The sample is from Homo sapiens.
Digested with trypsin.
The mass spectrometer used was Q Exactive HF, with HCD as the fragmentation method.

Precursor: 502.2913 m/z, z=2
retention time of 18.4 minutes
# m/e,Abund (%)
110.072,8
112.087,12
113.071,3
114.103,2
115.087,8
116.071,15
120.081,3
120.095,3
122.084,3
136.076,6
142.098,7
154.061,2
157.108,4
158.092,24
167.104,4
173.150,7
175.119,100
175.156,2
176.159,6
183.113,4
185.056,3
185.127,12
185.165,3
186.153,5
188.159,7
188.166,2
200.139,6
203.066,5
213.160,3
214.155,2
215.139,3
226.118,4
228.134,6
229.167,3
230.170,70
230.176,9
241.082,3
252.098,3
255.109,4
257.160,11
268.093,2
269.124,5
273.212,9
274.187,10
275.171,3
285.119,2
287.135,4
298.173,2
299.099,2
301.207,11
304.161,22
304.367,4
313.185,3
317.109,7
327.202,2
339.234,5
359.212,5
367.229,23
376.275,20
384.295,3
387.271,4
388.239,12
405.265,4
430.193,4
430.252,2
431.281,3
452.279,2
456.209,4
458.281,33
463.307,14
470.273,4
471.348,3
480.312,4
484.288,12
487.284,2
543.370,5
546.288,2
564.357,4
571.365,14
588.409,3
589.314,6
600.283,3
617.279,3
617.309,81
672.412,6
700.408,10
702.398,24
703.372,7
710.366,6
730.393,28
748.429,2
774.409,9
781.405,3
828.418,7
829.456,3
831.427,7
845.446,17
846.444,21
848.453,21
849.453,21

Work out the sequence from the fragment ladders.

The 2+ precursor at m/z 502.2913 corresponds to a neutral mass of 1002.568 Da.

The y ladder begins at 19.018 (water plus a proton) and is read from the C-terminus:
y1 175.119: +156.101 = R
y2 274.187: +99.068 = V
y3 387.271: +113.084 = L/I
y? 703.372: +316.101 = a gap, not read here
End of the y ladder to MH+: 300.20 = A with the terminal +229.16

b ladder, read from the N-terminal end, beginning with a proton (1.007):
b1 301.207: +300.200 = A with the terminal +229.16
b2 388.239: +87.032 = S
b4 617.309: +229.070 = a gap (could be D + N, in either order)
b5 730.393: +113.084 = L/I
b6 829.456: +99.063 = V
What is left from the last b ion to MH+ less water: 156.11 = R

Result: (tmt)-AS<gap 229.070>LVR, incomplete where a mass is shown. Leu and Ile weigh the same, so both are written L.

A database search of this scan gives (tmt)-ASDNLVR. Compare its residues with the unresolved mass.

229.070 Da is DN, whose residues add up to 229.070.
Whole peptide: calculated 1002.566 Da, measured 1002.568.

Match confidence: 90%
Marked peaks:
Imm-R-NH3	112.087
y1-H2O	157.108
y1-NH3	158.092
y1	175.119
whole tag	230.170
y2-NH3	257.160
a1	273.212
y2	274.187
internal-SDN-H2O	299.099
b1	301.207
internal-SDN	317.109
internal-NLV	327.202
y3	387.271
b2	388.239
internal-SDNL	430.193
y4-NH3	484.288
a4	589.314
b4-NH3	600.283
b4	617.309
a5	702.398
y6	703.372
b5	730.393
b6	829.456